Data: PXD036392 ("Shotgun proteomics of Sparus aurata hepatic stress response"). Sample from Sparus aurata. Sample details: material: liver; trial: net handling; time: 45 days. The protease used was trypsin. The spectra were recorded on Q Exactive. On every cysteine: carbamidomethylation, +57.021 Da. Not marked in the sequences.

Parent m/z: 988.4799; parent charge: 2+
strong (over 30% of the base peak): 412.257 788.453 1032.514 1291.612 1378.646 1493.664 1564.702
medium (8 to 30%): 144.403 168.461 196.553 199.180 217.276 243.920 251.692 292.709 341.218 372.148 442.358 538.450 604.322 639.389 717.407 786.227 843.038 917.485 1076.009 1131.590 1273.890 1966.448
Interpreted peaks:
y5: 604.322
y6: 717.407
y8: 917.485
y9: 1032.514
y10: 1131.590
y11: 1291.612
y12: 1378.646
y13: 1493.664
y14: 1564.702
b3: 341.218
b4: 412.257
a2: 199.180
internal NAAD: 372.148
Interpretation: LINAADSCVDEALCGLVR
Reliability: 99%
Formula: C81H138N24O29S2; Precursor mass error: -2.6 ppm; Protein match: Triokinase/FMN cyclase (TKFC, A0A671VJH6); Neutral mass: 1974.945 Da; Order not fixed by the main ion series: L1-N3, E11-A12, C14-R18